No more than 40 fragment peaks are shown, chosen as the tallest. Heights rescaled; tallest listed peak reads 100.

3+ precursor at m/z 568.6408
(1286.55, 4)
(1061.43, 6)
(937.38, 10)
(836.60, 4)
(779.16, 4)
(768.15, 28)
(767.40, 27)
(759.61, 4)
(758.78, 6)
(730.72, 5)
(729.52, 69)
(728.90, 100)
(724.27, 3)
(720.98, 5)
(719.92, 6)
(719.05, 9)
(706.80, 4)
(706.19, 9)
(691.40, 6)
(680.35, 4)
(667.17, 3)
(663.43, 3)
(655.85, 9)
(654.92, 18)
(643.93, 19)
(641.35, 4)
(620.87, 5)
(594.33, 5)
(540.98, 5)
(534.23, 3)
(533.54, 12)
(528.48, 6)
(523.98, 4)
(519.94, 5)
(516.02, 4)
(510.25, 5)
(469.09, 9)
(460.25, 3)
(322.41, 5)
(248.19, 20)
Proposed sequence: [Carbamidomethyl]-IPKPSRDELFTDTK
Match probability: 0.85
Competing matches: other [0.15]
Formula: C75H122N20O25; Theoretical neutral mass: 1702.8890 Da; Matched intensity: 43%; Backbone bonds with an ion: 6 of 13; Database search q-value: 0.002; Protein match: Carnitine O-palmitoyltransferase 2, mitochondrial (Cpt2, P52825); Residues: 226-239; Stretches of unproven order: P4-E8, L9-F10, T11-D12, T13-K14
Ions assigned:
- 728.90: b12++
- 767.40: y13++
- 248.19: y2
- 654.92: y11++
- 706.19: y6-H2O
- 719.05: y12++
- 620.87: b10++
- 594.33: y5-NH3
- 724.27: y6

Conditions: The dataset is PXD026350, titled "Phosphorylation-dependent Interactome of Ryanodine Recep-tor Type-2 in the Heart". Organism of origin: Mus musculus. The protein sample was treated with trypsin for digestion. These are CID spectra acquired on LTQ Orbitrap Discovery. Fragment masses are of low resolution, good to about 0.5 m/z.